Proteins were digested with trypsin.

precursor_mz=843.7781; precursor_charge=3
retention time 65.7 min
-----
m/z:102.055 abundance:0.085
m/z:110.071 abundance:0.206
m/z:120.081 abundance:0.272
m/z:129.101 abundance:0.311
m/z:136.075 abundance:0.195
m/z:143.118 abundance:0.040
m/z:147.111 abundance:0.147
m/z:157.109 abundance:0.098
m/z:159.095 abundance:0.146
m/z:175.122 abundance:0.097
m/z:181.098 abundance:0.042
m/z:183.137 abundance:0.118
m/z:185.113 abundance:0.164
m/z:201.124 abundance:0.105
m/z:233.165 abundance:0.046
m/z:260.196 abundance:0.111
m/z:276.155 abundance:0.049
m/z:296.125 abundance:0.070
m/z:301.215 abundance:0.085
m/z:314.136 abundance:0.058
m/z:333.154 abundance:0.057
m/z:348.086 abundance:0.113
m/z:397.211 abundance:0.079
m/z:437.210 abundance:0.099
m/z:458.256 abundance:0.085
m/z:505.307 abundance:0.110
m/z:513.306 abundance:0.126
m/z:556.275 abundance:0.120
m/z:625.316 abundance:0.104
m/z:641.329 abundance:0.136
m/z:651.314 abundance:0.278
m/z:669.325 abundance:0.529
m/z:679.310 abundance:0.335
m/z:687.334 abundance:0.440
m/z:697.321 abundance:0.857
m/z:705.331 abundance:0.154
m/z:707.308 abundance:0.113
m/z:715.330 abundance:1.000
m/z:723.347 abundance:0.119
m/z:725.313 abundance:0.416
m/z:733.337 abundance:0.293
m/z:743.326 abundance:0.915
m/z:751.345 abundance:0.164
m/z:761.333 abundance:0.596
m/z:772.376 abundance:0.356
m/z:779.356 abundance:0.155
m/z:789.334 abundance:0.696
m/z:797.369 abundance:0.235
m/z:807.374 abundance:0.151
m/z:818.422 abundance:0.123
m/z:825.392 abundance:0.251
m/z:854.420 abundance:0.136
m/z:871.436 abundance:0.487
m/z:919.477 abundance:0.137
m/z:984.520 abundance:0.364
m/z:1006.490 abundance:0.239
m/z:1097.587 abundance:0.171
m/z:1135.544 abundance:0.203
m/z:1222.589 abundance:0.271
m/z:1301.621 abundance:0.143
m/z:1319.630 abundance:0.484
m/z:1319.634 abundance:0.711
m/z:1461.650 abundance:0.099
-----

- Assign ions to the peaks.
  147.111: y1; 276.155: y2; 818.422: y7; 919.477: y8; 1006.490: y9; 1135.544: y10; 1222.589: y11; 1319.634: y12; 641.329: b6; 772.376: b7; 871.436: b8; 984.520: b9; 1097.587: b10; 458.256: y4-H2O; 1301.621: y12-H2O; 651.314: y12-H2O^2+; 854.420: b8-NH3; 129.101: a2; 296.125: internal PSE-H2O; 314.136: internal PSE; 102.055: imm(E)

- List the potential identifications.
  VGQELNMVILLPSESTDLNTVEK - high, 99%

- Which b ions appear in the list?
  b6, b7, b8, b9 and b10.

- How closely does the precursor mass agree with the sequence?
  That is an error of +3.2 ppm, since the calculated m/z is 843.7754.

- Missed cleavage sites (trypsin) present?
  No missed sites.

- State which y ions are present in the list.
  y1, y2, y7, y8, y9, y10, y11 and y12.